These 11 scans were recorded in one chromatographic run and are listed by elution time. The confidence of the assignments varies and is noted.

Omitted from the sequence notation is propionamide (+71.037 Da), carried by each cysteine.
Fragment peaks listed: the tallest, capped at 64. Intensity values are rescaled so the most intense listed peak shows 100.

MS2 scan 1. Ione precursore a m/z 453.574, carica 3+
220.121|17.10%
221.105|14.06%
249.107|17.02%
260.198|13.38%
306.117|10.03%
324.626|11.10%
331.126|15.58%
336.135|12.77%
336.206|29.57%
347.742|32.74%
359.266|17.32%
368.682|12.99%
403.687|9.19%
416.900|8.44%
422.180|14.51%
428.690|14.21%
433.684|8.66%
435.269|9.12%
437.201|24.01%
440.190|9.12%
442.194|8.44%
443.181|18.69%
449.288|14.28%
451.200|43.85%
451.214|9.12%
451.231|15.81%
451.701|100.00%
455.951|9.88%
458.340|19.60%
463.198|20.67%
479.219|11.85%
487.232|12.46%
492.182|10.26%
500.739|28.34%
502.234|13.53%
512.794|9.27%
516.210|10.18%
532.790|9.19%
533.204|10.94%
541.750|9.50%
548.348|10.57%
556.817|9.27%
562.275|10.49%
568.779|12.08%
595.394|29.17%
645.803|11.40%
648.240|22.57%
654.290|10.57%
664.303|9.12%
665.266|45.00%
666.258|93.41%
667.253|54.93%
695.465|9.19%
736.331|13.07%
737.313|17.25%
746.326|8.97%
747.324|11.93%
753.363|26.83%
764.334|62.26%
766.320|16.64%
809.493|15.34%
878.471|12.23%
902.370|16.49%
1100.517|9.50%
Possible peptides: {"QHS(-18.01)SQDVHVVLK": 0.60, "QHSS(-18.01)QDVHVVLK": 0.20}
Identified fragments, taking the likeliest candidate:
- 260.198: y2 +LK
- 359.266: y3 +V
- 595.394: y5 +HV
- 809.493: y7 +DV
- 512.794: y9^2+ +SQ
- 422.180: b4
- 665.266: b6 +QD
- 764.334: b7 +V
- 451.200: b8^2+ +H
- 500.739: b9^2+ +V
- 648.240: b6-NH3
- 324.626: b6-NH3^2+
- 746.326: b7-H2O
- 442.194: b8-H2O^2+
- 331.126: int SQD
- 336.206: int VHV
- 449.288: int HVVL
- 451.231: int DVHV

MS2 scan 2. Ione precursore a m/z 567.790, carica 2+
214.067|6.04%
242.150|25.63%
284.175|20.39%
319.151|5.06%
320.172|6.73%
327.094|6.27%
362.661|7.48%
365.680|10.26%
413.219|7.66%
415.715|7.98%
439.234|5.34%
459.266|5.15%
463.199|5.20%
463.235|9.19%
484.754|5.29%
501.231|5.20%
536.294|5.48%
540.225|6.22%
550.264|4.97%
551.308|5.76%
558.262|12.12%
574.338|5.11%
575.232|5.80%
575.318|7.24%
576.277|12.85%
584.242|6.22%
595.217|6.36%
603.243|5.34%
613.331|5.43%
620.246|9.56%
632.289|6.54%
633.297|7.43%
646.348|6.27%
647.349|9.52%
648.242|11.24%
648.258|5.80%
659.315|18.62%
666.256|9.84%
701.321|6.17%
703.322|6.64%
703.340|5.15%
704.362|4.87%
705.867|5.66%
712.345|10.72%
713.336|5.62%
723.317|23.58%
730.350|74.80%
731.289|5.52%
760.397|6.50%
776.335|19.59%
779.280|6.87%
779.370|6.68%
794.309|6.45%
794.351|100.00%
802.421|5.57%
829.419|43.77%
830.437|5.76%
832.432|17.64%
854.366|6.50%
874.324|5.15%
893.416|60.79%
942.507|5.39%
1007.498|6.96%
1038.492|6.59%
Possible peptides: {"GALVAM(+15.99)YEHK": 0.99}
Molecular formula: C50H79N13O15S; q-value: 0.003; Protein's organism: Homo sapiens
Identified fragments:
- 284.175: y2 +HK
- 413.219: y3 +E
- 576.277: y4 +Y
- 723.317: y5 +M(+15.99)
- 794.351: y6 +A
- 893.416: y7 +V
- 242.150: b3 +GAL
- 558.262: y4-H2O
- 659.315: y5-CH4SO
- 730.350: y6-CH4SO
- 776.335: y6-H2O
- 829.419: y7-CH4SO
- 942.507: y8-CH4SO

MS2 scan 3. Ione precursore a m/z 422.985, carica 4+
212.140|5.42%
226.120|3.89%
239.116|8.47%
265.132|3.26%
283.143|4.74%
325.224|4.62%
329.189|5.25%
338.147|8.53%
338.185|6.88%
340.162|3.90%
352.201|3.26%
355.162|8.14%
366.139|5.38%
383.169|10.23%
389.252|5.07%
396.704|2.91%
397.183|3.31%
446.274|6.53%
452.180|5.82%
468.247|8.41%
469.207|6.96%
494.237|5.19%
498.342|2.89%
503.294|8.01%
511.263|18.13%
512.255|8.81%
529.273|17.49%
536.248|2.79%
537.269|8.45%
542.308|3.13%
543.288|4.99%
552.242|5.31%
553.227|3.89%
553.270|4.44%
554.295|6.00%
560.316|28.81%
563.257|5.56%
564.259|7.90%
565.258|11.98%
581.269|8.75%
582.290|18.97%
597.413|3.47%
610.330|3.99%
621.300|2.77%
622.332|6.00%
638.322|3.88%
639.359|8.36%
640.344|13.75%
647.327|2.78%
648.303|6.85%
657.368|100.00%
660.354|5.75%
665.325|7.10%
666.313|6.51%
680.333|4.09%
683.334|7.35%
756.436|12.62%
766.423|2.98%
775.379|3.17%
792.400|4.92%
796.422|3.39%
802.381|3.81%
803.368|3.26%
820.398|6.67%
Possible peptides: {"IGS(-18.01)LDNITHVPGGGNKK": 0.40, "IGSLD(-18.01)NITHVPGGGNKK": 0.40, "IGSLDNIT(-18.01)HVPGGGNKK": 0.05}
Protein's organism: Homo sapiens
Identified fragments, taking the likeliest candidate:
- 389.252: y3 +NKK
- 446.274: y4 +G
- 503.294: y5 +G
- 560.316: y6 +G
- 657.368: y7 +P
- 329.189: y7^2+
- 756.436: y8 +V
- 468.247: b5
- 582.290: b6 +N
- 796.422: b8 +IT
- 622.332: b13^2+
- 543.288: y6-NH3
- 640.344: y7-NH3
- 565.258: b6-NH3
- 212.140: a3
- 554.295: a6
- 239.116: int TH
- 338.185: int THV
- 352.201: int ITH
- 355.162: int GS(-18.01)LD
- 383.169: int PGGGN
- 511.263: int PGGGNK

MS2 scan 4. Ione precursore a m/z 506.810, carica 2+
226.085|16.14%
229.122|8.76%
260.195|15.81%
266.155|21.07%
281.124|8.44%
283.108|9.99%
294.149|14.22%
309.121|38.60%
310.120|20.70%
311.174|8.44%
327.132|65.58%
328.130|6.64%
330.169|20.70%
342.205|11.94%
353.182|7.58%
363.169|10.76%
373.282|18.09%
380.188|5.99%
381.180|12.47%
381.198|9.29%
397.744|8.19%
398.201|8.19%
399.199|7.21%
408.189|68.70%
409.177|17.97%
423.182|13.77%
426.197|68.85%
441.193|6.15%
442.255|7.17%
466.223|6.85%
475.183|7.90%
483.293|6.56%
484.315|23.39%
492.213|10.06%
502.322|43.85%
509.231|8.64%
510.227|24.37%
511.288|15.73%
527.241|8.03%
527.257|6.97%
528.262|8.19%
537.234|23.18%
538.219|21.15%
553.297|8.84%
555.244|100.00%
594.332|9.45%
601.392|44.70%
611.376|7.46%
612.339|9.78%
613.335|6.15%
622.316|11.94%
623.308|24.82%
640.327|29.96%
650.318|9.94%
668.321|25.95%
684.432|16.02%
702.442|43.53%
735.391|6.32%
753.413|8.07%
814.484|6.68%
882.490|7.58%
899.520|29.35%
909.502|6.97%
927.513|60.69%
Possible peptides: {"IS(-18.01)QTVEILK": 0.75, "ISQT(-18.01)VEILK": 0.15}
Protein's organism: Homo sapiens
Identified fragments, taking the likeliest candidate:
- 260.195: y2 +LK
- 373.282: y3 +I
- 502.322: y4 +E
- 601.392: y5 +V
- 702.442: y6 +T
- 899.520: y8 +S(-18.01)Q
- 311.174: b3 +IS(-18.01)Q
- 511.288: b5 +TV
- 640.327: b6 +E
- 753.413: b7 +I
- 484.315: y4-H2O
- 684.432: y6-H2O
- 882.490: y8-NH3
- 294.149: b3-NH3
- 622.316: b6-H2O
- 623.308: b6-NH3
- 483.293: a5
- 612.339: a6
- 330.169: int TVE
- 342.205: int VEI
- 398.201: int S(-18.01)QTV

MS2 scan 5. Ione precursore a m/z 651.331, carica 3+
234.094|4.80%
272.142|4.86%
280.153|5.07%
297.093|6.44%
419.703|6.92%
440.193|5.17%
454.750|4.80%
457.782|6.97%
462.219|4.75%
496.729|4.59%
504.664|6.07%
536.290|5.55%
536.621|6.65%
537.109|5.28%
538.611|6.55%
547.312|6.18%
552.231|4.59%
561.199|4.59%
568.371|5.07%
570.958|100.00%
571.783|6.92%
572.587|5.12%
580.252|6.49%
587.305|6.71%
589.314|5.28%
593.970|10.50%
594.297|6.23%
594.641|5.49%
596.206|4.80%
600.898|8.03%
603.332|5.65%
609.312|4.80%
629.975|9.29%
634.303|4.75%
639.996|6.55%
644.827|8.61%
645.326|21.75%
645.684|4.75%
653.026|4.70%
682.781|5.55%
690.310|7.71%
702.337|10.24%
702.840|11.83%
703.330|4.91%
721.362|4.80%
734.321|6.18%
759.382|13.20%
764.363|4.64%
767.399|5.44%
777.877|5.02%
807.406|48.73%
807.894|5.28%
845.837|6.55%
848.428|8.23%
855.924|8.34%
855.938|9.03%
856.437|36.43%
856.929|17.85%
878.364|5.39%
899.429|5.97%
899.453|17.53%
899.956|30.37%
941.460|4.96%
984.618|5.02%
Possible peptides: {"GPSPPLN(+0.98)GNILSCSPDRR": 0.60, "GPSPPLNGN(+0.98)ILSCSPDRR": 0.15}
Identified fragments, taking the likeliest candidate:
- 644.827: y11^2+
- 702.337: y12^2+ +N(+0.98)
- 807.406: y14^2+ +PL
- 855.938: y15^2+ +P
- 570.958: y15^3+
- 899.453: y16^2+ +S
- 721.362: b8
- 703.330: b8-H2O
- 645.326: p-H2O^3+
- 702.840: y12^2+ isotope
- 899.956: y16^2+ isotope

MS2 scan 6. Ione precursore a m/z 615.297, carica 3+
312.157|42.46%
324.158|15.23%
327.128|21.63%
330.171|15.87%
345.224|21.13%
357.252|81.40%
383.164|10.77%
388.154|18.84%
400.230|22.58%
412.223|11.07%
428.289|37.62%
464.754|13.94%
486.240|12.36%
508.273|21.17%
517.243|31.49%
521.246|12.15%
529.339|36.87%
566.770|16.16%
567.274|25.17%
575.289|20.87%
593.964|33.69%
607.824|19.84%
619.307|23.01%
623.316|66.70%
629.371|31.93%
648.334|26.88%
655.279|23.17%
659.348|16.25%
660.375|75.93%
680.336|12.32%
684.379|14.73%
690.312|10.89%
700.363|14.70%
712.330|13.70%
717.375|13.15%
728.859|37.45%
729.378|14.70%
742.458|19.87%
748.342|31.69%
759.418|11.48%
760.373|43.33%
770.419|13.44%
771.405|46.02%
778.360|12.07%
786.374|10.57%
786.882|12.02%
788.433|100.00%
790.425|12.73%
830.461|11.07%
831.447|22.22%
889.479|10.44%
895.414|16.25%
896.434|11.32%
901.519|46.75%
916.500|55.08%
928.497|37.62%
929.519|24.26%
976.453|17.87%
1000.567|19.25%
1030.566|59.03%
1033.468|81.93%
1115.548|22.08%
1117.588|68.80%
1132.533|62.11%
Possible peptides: {"(+27.99)-IMDPNIVGSEHYDVAR": 0.85}
Molecular formula: C79H122N22O27S; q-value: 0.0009; Protein's organism: Homo sapiens
Identified fragments:
- 345.224: y3 +VAR
- 623.316: y5 +YD
- 312.157: y5^2+
- 760.373: y6 +H
- 976.453: y8 +SE
- 1033.468: y9 +G
- 517.243: y9^2+
- 1132.533: y10 +V
- 566.770: y10^2+
- 680.336: y12^2+ +NI
- 728.859: y13^2+ +P
- 486.240: y13^3+
- 786.374: y14^2+ +D
- 388.154: b3 +(+27.99)-IMD
- 712.330: b6 +PNI
- 327.128: int DPN
- 786.882: y14^2+ isotope

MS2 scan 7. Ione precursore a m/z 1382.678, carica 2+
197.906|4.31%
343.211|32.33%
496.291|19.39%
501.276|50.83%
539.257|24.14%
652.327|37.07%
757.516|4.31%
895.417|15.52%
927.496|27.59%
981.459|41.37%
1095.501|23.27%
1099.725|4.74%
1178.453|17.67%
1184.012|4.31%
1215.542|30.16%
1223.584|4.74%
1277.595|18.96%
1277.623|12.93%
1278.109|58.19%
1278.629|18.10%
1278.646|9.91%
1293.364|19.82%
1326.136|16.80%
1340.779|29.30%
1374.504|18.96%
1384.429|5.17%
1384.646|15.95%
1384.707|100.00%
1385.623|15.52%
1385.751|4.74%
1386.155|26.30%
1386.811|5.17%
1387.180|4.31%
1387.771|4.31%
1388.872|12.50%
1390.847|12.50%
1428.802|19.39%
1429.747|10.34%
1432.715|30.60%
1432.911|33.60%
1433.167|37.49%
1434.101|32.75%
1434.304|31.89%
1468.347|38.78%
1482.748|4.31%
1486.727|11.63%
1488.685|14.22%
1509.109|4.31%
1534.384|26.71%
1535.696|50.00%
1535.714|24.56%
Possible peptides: {"LPSGPAEGEGQAALGPSTSEQN(+0.98)LASAAPR": 0.35, "LPSGPAEGEGQ(+0.98)AALGPSTSEQNLASAAPR": 0.10, "LPSGPAEGEGQAALGPSTSEQNLASAAPR at M+1": 0.05, "LPSGPAEGEGQAALGPSTSEQ(+0.98)NLASAAPR": 0.05}
Identified fragments, taking the likeliest candidate:
- 343.211: y3 +APR
- 501.276: y5 +SA
- 1486.727: y15
- 1277.595: y27^2+
- 1326.136: y28^2+ +P
- 652.327: b7
- 895.417: b10 +GEG
- 1278.629: b14
- 1432.715: b16 +GP

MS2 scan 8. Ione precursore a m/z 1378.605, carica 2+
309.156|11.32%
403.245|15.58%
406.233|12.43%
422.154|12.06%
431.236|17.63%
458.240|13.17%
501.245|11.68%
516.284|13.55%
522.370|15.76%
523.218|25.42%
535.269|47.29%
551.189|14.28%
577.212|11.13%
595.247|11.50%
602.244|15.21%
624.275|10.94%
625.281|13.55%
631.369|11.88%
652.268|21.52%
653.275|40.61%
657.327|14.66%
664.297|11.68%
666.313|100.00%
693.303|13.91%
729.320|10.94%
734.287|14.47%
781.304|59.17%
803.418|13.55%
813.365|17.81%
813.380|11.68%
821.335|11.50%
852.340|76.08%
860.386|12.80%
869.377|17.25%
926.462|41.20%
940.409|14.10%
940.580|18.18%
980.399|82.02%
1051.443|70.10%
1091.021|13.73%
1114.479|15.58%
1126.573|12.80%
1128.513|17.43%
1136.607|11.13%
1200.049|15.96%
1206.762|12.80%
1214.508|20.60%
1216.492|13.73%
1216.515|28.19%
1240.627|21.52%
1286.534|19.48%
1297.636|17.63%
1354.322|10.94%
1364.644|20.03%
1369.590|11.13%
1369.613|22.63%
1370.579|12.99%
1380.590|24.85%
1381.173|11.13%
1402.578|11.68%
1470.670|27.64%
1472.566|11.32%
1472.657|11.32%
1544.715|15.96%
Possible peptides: {"MVEYEEAQAYADDNSLLFMETSAK at M+1": 0.85}
Molecular formula: C119H179N27O44S2; Protein's organism: Homo sapiens
Identified fragments:
- 406.233: y4
- 535.269: y5 +E
- 666.313: y6 +M
- 813.380: y7 +F
- 926.462: y8 +L
- 1126.573: y10 +SL
- 1240.627: y11 +N
- 1470.670: y13 +DD
- 523.218: b4
- 652.268: b5 +E
- 781.304: b6 +E
- 852.340: b7 +A
- 980.399: b8 +Q
- 1051.443: b9 +A
- 1214.508: b10 +Y
- 1369.590: p-NH3^2+
- 422.154: int EYE
- 653.275: b5 isotope

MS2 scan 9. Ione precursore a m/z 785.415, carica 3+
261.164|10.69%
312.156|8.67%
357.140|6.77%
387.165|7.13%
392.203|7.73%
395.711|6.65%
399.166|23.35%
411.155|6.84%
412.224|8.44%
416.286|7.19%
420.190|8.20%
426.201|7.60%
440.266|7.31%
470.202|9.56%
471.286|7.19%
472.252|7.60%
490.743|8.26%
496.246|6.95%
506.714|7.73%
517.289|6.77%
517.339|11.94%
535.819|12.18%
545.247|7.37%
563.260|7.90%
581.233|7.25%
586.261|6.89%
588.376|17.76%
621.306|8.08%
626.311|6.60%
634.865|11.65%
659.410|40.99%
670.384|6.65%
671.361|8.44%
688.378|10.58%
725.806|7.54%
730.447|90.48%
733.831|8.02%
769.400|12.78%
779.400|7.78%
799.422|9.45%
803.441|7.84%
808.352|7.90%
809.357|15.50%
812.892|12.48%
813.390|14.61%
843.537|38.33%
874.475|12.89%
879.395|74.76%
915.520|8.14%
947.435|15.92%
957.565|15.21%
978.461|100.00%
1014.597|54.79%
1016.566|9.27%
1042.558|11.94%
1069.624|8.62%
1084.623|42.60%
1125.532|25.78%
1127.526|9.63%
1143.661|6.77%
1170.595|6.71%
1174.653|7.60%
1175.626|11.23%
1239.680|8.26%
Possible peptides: {"(+27.99)-EQASHLGGAVFSGAGNIAAATGLVK": 0.75, "EQAS(+27.99)HLGGAVFSGAGNIAAATGLVK": 0.05}
Identified fragments, taking the likeliest candidate:
- 416.286: y4
- 517.339: y5 +T
- 588.376: y6 +A
- 659.410: y7 +A
- 730.447: y8 +A
- 843.537: y9 +I
- 957.565: y10 +N
- 1014.597: y11 +G
- 357.140: b3 +(+27.99)-EQA
- 581.233: b5 +SH
- 808.352: b8 +LGG
- 879.395: b9 +A
- 978.461: b10 +V
- 1125.532: b11 +F
- 563.260: b11^2+
- 812.892: b17^2+
- 779.400: p-H2O^3+
- 813.390: b17^2+ isotope

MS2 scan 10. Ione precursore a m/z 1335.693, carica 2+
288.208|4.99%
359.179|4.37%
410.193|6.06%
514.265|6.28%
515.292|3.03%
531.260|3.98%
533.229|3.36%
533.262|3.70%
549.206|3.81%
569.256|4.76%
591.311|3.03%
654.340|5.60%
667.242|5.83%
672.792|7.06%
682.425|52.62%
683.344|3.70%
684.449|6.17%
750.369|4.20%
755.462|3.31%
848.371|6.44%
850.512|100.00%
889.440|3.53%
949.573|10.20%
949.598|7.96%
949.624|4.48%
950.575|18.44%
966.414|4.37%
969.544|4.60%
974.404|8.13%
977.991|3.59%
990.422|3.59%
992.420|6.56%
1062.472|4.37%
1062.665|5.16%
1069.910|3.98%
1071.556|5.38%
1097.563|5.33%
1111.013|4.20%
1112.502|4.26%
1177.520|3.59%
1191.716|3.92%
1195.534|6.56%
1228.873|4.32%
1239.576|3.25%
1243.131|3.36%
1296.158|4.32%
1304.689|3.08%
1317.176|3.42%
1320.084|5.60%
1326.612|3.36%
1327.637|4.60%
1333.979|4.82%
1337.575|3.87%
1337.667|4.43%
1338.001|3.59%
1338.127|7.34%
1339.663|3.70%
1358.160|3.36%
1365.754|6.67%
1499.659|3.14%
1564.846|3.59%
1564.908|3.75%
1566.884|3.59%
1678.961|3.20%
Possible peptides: {"LACCSLDGSISLCQ(+0.98)LVPAPPTVLR": 0.90}
Molecular formula: C115H196N30O36S3; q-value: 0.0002; Protein's organism: Homo sapiens
Identified fragments:
- 288.208: y2 +LR
- 682.425: y6
- 850.512: y8 +PA
- 949.573: y9 +V
- 1062.665: y10 +L
- 1191.716: y11 +Q(+0.98)
- 1365.754: y12 +C
- 1678.961: y15 +ISL
- 359.179: b3 +LAC
- 533.229: b4 +C
- 848.371: b7 +SLD
- 992.420: b9 +GS
- 974.404: b9-H2O

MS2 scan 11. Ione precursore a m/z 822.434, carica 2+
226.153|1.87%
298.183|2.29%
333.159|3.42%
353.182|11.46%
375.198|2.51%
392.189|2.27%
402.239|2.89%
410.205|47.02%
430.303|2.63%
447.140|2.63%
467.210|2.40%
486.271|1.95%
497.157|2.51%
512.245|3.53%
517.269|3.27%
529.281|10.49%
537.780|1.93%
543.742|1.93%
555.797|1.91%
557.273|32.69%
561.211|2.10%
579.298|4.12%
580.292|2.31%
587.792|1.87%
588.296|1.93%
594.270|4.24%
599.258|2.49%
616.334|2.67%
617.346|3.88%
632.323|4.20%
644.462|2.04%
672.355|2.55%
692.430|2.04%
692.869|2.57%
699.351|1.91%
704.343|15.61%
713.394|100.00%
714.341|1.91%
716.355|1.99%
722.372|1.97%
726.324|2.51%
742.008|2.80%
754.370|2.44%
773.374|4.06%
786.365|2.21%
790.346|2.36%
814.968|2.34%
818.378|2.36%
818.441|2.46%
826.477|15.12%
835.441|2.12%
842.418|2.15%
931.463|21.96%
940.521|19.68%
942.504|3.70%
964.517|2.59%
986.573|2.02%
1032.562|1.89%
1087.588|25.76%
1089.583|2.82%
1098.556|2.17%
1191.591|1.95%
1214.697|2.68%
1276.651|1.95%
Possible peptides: {"(-18.01)-EIQGFFNIPVDNLR": 0.75}
Identified fragments:
- 402.239: y3 +NLR
- 517.269: y4 +D
- 616.334: y5 +V
- 713.394: y6 +P
- 826.477: y7 +I
- 940.521: y8 +N
- 1087.588: y9 +F
- 353.182: b3 +(-18.01)-EIQ
- 410.205: b4 +G
- 557.273: b5 +F
- 704.343: b6 +F
- 818.378: b7 +N
- 931.463: b8 +I
- 392.189: b4-H2O

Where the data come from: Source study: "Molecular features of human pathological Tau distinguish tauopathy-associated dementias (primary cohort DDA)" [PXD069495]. In terms of species, the sample is from Homo sapiens. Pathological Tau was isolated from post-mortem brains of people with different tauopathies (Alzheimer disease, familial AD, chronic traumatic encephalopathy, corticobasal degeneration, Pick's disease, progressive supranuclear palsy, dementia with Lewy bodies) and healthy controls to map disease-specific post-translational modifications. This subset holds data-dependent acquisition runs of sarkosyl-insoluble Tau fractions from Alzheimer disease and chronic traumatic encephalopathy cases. Conditions of this sample: material: cerebral cortex; clinical group: chronic traumatic encephalopathy; extract: sarkosyl-insoluble fraction. The digest was prepared with trypsin. MS/MS acquired on timsTOF Pro.